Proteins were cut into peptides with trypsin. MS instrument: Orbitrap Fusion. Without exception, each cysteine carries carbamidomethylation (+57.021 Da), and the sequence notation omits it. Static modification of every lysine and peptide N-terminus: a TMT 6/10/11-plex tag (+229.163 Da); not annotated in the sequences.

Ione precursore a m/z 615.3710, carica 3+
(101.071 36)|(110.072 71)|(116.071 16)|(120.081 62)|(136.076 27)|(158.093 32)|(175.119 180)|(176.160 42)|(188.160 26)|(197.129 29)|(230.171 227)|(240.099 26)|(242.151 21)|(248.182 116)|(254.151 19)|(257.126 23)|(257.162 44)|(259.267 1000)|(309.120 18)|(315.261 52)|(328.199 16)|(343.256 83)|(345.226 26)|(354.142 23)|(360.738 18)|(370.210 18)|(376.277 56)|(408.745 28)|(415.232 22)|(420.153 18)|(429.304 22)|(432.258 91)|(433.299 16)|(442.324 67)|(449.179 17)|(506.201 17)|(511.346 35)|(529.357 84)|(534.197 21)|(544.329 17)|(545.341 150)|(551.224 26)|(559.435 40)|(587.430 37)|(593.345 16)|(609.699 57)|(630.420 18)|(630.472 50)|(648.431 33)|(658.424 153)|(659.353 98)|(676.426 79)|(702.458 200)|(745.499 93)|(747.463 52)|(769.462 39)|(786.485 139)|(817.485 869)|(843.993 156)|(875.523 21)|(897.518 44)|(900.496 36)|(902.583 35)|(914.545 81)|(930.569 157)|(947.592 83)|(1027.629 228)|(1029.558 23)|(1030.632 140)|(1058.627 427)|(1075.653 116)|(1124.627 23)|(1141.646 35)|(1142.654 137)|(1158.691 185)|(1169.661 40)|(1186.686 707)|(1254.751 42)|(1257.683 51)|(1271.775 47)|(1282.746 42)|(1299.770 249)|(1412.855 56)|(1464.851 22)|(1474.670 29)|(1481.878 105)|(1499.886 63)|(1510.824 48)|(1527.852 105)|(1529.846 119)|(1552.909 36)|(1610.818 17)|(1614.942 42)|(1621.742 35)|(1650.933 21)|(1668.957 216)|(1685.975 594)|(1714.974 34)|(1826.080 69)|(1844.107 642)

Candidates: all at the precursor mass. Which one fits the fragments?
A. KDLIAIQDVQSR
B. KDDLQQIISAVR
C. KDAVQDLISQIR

The answer is B.

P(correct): 0.99
Fragment assignments: 175.119 y1, 345.226 y3, 432.258 y4, 545.341 y5, 658.424 y6, 786.485 y7, 914.545 y8, 1027.629 y9, 1142.654 y10, 1257.683 y11, 587.430 b1, 702.458 b2, 817.485 b3, 930.569 b4, 1058.627 b5, 1186.686 b6, 1299.770 b7, 1412.855 b8, 1499.886 b9, 158.093 y1-NH3, 257.162 y2-NH3, 328.199 y3-NH3, 415.232 y4-NH3, 769.462 y7-NH3, 897.518 y8-NH3, 1169.661 b6-NH3, 1282.746 b7-NH3, 1481.878 b9-H2O, 1552.909 b10-H2O, 559.435 a1, 1030.632 a5, 1158.691 a6, 1271.775 a7, 609.699 precursor-NH3+++, 1844.107 precursor, 242.151 LQ internal, 257.126 QQ internal, 370.210 LQQ internal, 101.071 imm. Q, 230.171 whole tag